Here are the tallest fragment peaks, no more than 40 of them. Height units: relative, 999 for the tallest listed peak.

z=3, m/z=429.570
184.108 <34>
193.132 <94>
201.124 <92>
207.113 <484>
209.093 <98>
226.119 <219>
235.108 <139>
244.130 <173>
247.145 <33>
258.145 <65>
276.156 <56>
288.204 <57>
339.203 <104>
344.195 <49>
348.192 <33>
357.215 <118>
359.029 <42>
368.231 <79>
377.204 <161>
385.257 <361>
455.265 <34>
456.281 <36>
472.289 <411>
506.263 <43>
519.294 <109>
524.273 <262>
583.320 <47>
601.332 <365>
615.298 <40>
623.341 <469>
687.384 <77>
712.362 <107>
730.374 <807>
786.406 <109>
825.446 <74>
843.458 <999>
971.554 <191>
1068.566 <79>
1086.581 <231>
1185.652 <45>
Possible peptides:
1. TVDKLEESPLR [99%]
Modified residues: none
Explained intensity: 63%
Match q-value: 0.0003
Protein match: Acetyl-CoA carboxylase (ACC1, Q00955)
Residues: 37-47
Precursor neutral mass: 1285.688 Da
Fragment assignments:
184.108 <34> ?
193.132 <94> y3²⁺
201.124 <92> b2
207.113 <484> ?
209.093 <98> ?
226.119 <219> ?
235.108 <139> ?
244.130 <173> internal DK
247.145 <33> ?
258.145 <65> ?
276.156 <56> ?
288.204 <57> y2
339.203 <104> ?
344.195 <49> ?
348.192 <33> ?
357.215 <118> internal DKL
359.029 <42> ?
368.231 <79> y3-NH3
377.204 <161> ?
385.257 <361> y3
455.265 <34> y4-NH3
456.281 <36> internal VDKL
472.289 <411> y4
506.263 <43> ?
519.294 <109> ?
524.273 <262> ?
583.320 <47> y5-H2O
601.332 <365> y5
615.298 <40> ?
623.341 <469> ?
687.384 <77> ?
712.362 <107> y6-H2O
730.374 <807> y6
786.406 <109> ?
825.446 <74> y7-H2O
843.458 <999> y7
971.554 <191> y8
1068.566 <79> y9-H2O
1086.581 <231> y9
1185.652 <45> y10

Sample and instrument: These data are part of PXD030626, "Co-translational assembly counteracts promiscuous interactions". Source species: Saccharomyces cerevisiae. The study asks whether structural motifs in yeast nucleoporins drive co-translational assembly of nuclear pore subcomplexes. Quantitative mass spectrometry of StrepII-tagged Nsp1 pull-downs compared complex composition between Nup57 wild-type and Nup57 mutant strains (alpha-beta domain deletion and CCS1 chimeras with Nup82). Enzyme used for proteolysis: trypsin. Data acquired on Orbitrap Fusion Lumos. Processing: isotope clusters collapsed and converted to charge 1; other peaks left as measured.